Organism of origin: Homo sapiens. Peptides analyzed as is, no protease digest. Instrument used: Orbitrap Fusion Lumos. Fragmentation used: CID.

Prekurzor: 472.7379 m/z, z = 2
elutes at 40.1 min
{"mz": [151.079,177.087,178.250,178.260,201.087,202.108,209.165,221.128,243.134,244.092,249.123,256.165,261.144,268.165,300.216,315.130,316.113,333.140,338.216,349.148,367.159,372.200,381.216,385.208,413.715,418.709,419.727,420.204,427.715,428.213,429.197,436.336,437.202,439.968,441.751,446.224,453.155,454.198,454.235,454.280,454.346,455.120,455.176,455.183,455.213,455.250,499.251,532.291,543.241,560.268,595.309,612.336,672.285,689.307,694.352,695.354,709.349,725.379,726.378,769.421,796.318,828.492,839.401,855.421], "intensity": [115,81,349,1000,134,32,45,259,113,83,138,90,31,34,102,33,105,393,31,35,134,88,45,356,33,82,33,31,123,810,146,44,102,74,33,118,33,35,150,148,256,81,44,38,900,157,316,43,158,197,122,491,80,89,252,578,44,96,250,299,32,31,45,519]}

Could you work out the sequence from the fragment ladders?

The neutral mass calculated from the precursor m/z 472.7379 and charge 2+ is 943.461 Da.

y ladder, starting at 19.018 for water plus a proton, read from the C-terminus:
y 333.140: +314.122 = tentatively Q + W, order unknown
y 446.224: +113.084 = L/I
y 560.268: +114.044 = N
y 689.307: +129.039 = E
Mass difference, last y ion to MH+: 255.16 = tentatively R + V, order unknown

b ladder as read from the N-terminus, with a proton (1.007) as the base:
b 256.165: +255.158 = tentatively R + V, order unknown
b 385.208: +129.043 = E
b 499.251: +114.043 = N
b 612.336: +113.085 = L/I
b 726.378: +114.042 = N
b 855.421: +129.043 = E
Beyond the last b ion, up to the whole peptide (MH+, less water): 71.04 = A

These steps get as far as <gap 255.158>ENLNEA, leaving the gaps open. L stands for leucine or isoleucine, which have the same mass.

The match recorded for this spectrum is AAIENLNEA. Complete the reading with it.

255.158: AAI, 255.158 by calculation
The peptide's calculated mass is 943.461 Da.

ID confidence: very high
Assigned peaks: 201.087 -> y2-H2O, 243.134 -> internal IE, 244.092 -> internal EN, 256.165 -> b3, 315.130 -> y3-H2O, 316.113 -> y3-NH3, 333.140 -> y3, 385.208 -> b4, 428.213 -> y4-H2O, 429.197 -> y4-NH3, 446.224 -> y4, 499.251 -> b5, 543.241 -> y5-NH3, 560.268 -> y5, 595.309 -> b6-NH3, 612.336 -> b6, 672.285 -> y6-NH3, 689.307 -> y6, 709.349 -> b7-NH3, 726.378 -> b7, 855.421 -> b8